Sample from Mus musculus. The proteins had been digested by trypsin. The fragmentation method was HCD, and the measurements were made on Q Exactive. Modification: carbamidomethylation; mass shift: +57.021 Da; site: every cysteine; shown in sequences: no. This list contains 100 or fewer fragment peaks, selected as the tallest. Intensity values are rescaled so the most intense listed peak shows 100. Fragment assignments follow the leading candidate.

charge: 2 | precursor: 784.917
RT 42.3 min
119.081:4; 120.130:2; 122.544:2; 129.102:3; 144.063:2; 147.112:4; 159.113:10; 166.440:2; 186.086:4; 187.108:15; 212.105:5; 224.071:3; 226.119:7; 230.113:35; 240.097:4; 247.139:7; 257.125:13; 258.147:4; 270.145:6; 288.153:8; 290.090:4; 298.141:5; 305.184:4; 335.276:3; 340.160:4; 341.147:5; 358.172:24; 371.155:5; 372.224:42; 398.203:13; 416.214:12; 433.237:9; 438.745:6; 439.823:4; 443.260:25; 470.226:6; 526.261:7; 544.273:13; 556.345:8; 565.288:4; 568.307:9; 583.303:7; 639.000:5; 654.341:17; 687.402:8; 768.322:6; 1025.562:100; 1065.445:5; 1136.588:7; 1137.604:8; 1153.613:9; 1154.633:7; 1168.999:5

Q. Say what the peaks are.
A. 1025.56 [y10], 372.22 [y3], 230.11 [TQ internal], 443.26 [y4], 358.17 [TQQ internal], 187.11 [b2], 544.27 [b5], 257.13 [QQ internal], 398.20 [b4-H2O], 416.21 [b4], 159.11 [a2], 1153.61 [y11], 568.31 [y11-H2O++], 288.15 [b3], 556.35 [y5], 1136.59 [y11-NH3], 526.26 [b5-H2O], 226.12 [QP internal], 270.15 [b3-H2O], 470.23 [PGSEV internal], 212.11 [TQ-H2O internal], 371.16 [PGSE internal], 258.15 [y2-NH3], 147.11 [y1], 340.16 [TQQ-H2O internal], 129.10 [y1-H2O]

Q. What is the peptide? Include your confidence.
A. SVTQQPGSEVIAPQK (99%)